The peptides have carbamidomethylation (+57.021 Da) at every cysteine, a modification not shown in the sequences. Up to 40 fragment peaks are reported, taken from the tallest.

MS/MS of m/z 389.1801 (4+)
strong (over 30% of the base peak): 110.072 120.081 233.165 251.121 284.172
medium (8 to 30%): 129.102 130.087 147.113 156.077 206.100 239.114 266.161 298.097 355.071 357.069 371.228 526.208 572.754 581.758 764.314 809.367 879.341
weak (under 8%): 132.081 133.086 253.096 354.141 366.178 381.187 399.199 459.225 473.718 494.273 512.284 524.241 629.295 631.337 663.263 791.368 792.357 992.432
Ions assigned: immonium F 120.08, immonium H 110.07, a2 251.12, y2 284.17, y2-18 266.16, y1-18 129.10, y9^2 581.76, y9-18^2 572.75, y1-17 130.09, int. CHLD 526.21, y1 147.11, y6 809.37, int. HC 298.10, int. TH 239.11, y3 399.20, y8^2 524.24, y5-18 631.34, y6-18 791.37, y7^2 473.72, int. DTH 354.14, y4 512.28, int. HLD 366.18, y4-18 494.27, y3-18 381.19, y6-17 792.36, y10-18^2 629.30
Ranked matches:
* MFIDTHCHLDHK: very strong, 99%
Calculated monoisotopic mass: 1552.6915 Da
Precursor error: -0.1 ppm
Stretches of unproven order: M1-I3, C7-H8

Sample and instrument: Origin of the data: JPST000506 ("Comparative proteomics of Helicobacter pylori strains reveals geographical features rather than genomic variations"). Digestion enzyme: trypsin.